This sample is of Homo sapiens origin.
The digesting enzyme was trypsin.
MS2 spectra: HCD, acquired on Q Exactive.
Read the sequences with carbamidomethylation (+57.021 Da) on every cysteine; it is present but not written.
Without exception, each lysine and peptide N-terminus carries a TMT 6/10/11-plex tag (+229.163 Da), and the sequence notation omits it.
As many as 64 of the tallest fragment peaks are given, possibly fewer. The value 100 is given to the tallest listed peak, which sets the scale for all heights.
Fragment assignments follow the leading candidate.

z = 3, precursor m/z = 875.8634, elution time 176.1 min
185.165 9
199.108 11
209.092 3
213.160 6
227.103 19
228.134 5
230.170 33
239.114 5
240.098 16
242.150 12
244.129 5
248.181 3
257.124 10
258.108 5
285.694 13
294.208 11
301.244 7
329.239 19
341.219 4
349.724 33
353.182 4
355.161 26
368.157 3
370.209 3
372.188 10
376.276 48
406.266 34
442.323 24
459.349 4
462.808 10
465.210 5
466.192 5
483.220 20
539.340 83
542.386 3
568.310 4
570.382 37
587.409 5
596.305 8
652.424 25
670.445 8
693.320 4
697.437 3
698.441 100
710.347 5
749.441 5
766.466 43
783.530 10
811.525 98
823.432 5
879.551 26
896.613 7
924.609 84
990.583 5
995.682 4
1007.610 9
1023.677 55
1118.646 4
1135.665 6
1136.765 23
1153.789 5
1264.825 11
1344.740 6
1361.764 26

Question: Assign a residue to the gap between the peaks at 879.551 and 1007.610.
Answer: Gap: 128.059 | Match: glutamine (Q) | Residue mass: 128.059

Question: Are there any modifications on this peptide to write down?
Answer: No, nothing to report.

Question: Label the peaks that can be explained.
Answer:
376.276	y1+
539.340	y2+
652.424	y3+
766.466	y4+
879.551	y5+
1007.610	y6+
1135.665	y7+
1361.764	y9+
329.239	b1+
442.323	b2+
570.382	b3+
698.441	b4+
811.525	b5+
924.609	b6+
1023.677	b7+
1136.765	b8+
1264.825	b9+
749.441	y4-NH3+
990.583	y6-NH3+
1118.646	y7-NH3+
1344.740	y9-NH3+
301.244	a1+
542.386	a3+
670.445	a4+
783.530	a5+
896.613	a6+
995.682	a7+
185.165	int(LV-CO)
199.108	int(PE-CO)
209.092	int(PE-H2O)
213.160	int(LV)
227.103	int(PE)
228.134	int(LN)
240.098	int(EQ-H2O)
242.150	int(LQ)
257.124	int(QQ)
258.108	int(EQ)
341.219	int(VLQ)
355.161	int(QPE)
370.209	int(LQQ)
483.220	int(QPEQ)
596.305	int(PEQQL)
710.347	int(PEQQLN)
230.170	whole tag

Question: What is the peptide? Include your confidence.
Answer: VLQQLLVLQPEQQLNIYK (99%)

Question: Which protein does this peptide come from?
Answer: Phosphatidate cytidylyltransferase 1 (CDS1, Q92903), residues 426 to 443.

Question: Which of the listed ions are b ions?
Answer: b1, b2, b3, b4, b5, b6, b7, b8 and b9.

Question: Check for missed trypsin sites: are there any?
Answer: Zero missed sites.